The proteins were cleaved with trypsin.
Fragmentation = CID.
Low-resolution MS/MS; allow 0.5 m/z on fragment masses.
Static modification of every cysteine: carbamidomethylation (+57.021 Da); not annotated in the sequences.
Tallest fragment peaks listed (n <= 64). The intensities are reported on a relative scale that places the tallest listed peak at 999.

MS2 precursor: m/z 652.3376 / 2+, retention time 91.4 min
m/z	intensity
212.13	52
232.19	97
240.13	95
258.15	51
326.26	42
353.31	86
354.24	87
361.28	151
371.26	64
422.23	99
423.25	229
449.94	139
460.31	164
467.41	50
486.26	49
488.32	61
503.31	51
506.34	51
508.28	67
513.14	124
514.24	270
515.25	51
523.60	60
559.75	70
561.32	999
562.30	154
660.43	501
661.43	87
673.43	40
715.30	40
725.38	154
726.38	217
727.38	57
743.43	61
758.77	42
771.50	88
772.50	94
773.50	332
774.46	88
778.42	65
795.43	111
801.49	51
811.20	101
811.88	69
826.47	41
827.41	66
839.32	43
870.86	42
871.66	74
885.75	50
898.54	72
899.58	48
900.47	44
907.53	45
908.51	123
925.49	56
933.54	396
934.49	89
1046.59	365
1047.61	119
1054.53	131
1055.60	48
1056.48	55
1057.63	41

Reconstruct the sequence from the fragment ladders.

For precursor m/z 652.3376 and charge 2+: neutral mass 1302.661 Da.

Stepping through the y ions from the C-terminus, beginning from water plus a proton (19.018):
y2 232.19: +213.17 = possibly G + R, or N + V
y3 361.28: +129.09 = E
y4 460.31: +99.03 = V
y5 561.32: +101.01 = T
y6 660.43: +99.11 = V
y7 773.50: +113.07 = L/I
y8 933.54: +160.04 = C(+57.02)
y9 1046.59: +113.05 = L/I
Final y -> MH+: 257.08 = possibly A + W, or C(+57.02) + P, or E + K/Q, or R + T

With a proton (1.007) as the starting point, the b ladder from the N-terminus reads:
b2 258.15: +257.14 = possibly A + W, or C(+57.02) + P, or E + K/Q, or R + T
b3 371.26: +113.11 = L/I
b(n) 743.43: +372.17 = a gap consistent with W + W

Putting the steps together: {257.14}LCLVTVE{213.17}. This is not a full sequence. I and L are not distinguished.

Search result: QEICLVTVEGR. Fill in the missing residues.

QE accounts for the 257.14 gap (calc. 257.101).
GR accounts for the 213.17 gap (calc. 213.123).
Total: 1302.660 Da calculated, 1302.661 Da from the precursor.

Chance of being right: 0.99
Annotation: 232.19 = y2, 361.28 = y3, 460.31 = y4, 561.32 = y5, 660.43 = y6, 773.50 = y7, 933.54 = y8, 467.41 = y8++, 1046.59 = y9, 258.15 = b2, 371.26 = b3, 743.43 = b6, 240.13 = b2-H2O, 353.31 = b3-H2O, 354.24 = b3-NH3, 513.14 = b4-H2O, 514.24 = b4-NH3, 725.38 = b6-H2O, 726.38 = b6-NH3, 826.47 = b7-H2O, 827.41 = b7-NH3, 925.49 = b8-H2O, 1054.53 = b9-H2O, 503.31 = a4, 515.25 = b4-NH3 iso1, 562.30 = y5 iso1, 661.43 = y6 iso1, 727.38 = b6-NH3 iso1, 774.46 = y7 iso1, 934.49 = y8 iso1, 1047.61 = y9 iso1